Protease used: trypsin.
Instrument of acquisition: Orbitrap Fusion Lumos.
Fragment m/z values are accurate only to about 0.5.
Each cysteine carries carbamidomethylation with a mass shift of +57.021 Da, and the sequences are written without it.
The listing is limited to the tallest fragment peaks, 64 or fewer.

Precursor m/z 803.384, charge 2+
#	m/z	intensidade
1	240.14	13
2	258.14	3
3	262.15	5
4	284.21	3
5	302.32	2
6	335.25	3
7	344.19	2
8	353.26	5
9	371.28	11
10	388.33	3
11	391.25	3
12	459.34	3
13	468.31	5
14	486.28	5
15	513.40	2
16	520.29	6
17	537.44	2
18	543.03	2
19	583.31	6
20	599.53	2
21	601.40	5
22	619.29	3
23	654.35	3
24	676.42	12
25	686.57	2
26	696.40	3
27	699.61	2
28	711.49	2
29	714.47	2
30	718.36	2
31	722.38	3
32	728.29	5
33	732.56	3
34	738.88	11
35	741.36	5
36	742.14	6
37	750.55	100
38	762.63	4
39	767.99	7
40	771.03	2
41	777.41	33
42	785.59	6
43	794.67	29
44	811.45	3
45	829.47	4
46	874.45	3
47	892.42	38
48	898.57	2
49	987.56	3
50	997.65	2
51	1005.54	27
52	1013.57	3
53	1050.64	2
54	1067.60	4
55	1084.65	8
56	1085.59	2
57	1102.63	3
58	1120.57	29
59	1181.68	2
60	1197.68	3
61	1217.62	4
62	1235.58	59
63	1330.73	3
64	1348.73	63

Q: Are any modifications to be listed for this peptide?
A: No modifications to list.

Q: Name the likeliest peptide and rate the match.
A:
1. EKLDDLDTGVEESR - firm

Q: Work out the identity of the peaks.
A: y2 = 262.15; y3 = 391.25; y4 = 520.29; y5 = 619.29; y6 = 676.42; y7 = 777.41; y8 = 892.42; y9 = 1005.54; y10 = 1120.57; y11 = 1235.58; y12 = 1348.73; y13^2 = 738.88; b2 = 258.14; b3 = 371.28; b4 = 486.28; b6 = 714.47; b7 = 829.47; y8-H2O = 874.45; y10-H2O = 1102.63; y11-H2O = 1217.62; y12-H2O = 1330.73; b2-H2O = 240.14; b3-H2O = 353.26; b4-H2O = 468.31; b5-H2O = 583.31; b6-H2O = 696.40; b7-H2O = 811.45; b11-H2O = 1197.68; p-H2O^2 = 794.67

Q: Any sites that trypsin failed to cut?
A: The count is 1, after K2.

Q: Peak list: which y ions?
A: y2, y3, y4, y5, y6, y7, y8, y9, y10, y11, y12 and y13.